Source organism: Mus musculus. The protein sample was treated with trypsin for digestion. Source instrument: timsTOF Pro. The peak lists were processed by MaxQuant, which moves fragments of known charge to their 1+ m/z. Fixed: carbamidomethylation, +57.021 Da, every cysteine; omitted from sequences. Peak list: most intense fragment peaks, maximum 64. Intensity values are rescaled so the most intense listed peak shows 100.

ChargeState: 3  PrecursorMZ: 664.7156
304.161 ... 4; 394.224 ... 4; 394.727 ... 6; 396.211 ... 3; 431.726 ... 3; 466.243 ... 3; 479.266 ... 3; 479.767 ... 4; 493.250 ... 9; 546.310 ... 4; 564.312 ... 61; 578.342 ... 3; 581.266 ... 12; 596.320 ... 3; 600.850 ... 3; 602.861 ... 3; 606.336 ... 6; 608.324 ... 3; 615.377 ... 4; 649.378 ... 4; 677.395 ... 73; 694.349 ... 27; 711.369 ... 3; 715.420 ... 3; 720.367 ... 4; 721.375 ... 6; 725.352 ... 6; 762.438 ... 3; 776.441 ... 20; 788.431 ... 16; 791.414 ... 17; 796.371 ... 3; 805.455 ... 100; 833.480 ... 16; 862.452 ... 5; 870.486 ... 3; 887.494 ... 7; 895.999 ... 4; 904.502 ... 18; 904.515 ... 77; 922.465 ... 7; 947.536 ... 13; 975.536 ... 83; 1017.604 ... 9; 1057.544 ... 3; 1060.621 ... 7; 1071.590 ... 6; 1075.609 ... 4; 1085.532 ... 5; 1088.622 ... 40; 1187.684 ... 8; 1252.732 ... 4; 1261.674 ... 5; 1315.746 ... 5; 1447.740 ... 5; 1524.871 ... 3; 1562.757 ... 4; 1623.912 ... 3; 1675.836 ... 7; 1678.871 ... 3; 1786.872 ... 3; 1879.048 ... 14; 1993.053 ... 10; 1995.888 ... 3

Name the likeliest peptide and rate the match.
LAGQVHAVQALVQLFLER, probability 99%

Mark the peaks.
304.161: y2, 564.312: y4, 677.395: y5, 805.455: y6, 904.515: y7, 1017.604: y8, 762.438: y13(2+), 1879.048: y17, 606.336: b6, 776.441: b8, 904.502: b9, 975.536: b10, 1088.622: b11, 1187.684: b12, 1315.746: b13, 546.310: y4-H2O, 788.431: y6-NH3, 394.224: y6-H2O(2+), 887.494: y7-NH3, 895.999: y16-NH3(2+), 479.266: b10-H2O(2+), 1071.590: b11-NH3, 649.378: b13-H2O(2+), 578.342: a6, 947.536: a10, 1060.621: a11

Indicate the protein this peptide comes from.
Wings apart-like protein homolog (Wapl, Q65Z40), residues 1036 to 1053.